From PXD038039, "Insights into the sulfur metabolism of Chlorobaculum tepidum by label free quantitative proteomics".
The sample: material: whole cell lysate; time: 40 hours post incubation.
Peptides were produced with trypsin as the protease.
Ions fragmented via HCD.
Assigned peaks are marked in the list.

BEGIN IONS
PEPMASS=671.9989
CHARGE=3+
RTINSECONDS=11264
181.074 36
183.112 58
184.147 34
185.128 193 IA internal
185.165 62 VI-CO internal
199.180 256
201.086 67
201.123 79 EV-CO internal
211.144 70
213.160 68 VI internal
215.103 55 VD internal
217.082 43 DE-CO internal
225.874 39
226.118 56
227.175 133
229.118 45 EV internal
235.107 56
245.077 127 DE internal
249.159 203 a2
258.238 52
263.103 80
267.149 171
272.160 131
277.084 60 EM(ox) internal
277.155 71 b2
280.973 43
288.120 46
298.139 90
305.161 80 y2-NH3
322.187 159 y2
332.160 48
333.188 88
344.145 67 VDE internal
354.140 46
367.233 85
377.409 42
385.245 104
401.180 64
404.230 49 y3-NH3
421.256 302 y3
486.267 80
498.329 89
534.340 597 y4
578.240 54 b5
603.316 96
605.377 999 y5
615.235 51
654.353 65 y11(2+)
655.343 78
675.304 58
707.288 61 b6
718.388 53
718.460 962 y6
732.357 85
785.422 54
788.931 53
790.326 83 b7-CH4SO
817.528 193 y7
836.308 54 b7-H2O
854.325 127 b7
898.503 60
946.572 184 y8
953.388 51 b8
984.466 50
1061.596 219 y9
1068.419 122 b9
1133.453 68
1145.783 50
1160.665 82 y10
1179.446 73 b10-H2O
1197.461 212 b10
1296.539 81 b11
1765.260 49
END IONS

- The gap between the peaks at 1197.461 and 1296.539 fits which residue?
  Between the peaks lies a gap of 99.078, matching valine (V), for which the residue mass is 99.068.

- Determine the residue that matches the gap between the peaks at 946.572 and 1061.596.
  gap=115.024; residue=aspartate (D); residue mass=115.027

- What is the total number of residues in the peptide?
  17 residues.

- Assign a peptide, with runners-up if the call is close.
  LYDGEEM(ox)VDEVIALVFR
Probability correct: 0.99

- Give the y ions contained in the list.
  y2, y3, y4, y5, y6, y7, y8, y9, y10 and y11.

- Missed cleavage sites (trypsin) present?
  The peptide contains none.

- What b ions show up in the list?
  b2, b5, b6, b7, b8, b9, b10 and b11.

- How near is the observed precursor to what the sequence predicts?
  The calculated value is m/z 671.9994, and the resulting error is -0.8 ppm.